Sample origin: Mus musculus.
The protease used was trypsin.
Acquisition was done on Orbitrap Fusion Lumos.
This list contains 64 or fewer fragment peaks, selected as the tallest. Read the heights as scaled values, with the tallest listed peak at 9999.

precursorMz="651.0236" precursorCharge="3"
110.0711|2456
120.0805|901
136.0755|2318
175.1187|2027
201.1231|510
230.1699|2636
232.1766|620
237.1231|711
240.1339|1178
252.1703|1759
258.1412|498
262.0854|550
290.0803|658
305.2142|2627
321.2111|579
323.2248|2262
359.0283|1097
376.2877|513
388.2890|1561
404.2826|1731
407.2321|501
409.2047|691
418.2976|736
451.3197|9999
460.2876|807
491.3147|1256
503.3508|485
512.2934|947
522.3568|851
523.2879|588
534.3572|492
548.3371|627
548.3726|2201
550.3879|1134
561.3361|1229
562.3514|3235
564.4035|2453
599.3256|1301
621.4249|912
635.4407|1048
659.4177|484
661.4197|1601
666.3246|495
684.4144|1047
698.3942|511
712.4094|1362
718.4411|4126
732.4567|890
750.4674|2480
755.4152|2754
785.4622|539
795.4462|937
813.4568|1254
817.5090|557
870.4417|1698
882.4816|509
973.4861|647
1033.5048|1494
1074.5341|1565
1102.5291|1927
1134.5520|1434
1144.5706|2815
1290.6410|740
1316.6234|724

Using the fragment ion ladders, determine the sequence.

For the precursor at m/z 651.0236 in charge state 3+, the neutral mass is 1950.049 Da.

y ions in order from the C-terminus, measured from water plus a proton (19.018):
y1 451.3197: +432.3019 = K(+304.21)
y2 564.4035: +113.0838 = L/I
y3 635.4407: +71.0372 = A
y4 750.4674: +115.0267 = D
The last y ion falls 1200.59 short of MH+, which corresponds to residues not identified by this step

b ladder as read from the N-terminus, with a proton (1.007) as the base:
b? 512.2934: +511.2861 = residues not identified by this step
b? 599.3256: +87.0322 = S
b? 712.4094: +113.0838 = L/I
b? 813.4568: +101.0474 = T
b? 973.4861: +160.0293 = C(+57.02)
b? 1102.5291: +129.0430 = E
b? 1316.6234: +214.0943 = a gap that may be D + V (this step gives no order)
Going from the last b ion to the whole peptide (MH+ minus water): 616.42 = residues not identified by this step

Across the two ladders, b 1102.5291 to the complement of y 750.4674: 99.07 = V

These singly charged ions give only part of the sequence: <511.2861>SLTC[+57.0215]EVDALK[+304.2071]. L is written for L/I.

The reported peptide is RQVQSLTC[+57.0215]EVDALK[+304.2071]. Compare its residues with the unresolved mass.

511.2861 = RQVQ (calculated 511.287)
The whole peptide comes to 1950.053 Da, against 1950.049 measured.

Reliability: 99%
Peaks accounted for: 451.3197 is y1; 564.4035 is y2; 635.4407 is y3; 750.4674 is y4; 512.2934 is b4; 599.3256 is b5; 712.4094 is b6; 813.4568 is b7; 407.2321 is b7^2; 973.4861 is b8; 1102.5291 is b9; 1316.6234 is b11; 732.4567 is y4-H2O; 795.4462 is b7-H2O; 684.4144 is a6; 785.4622 is a7; 1074.5341 is a9; 305.2142 is whole tag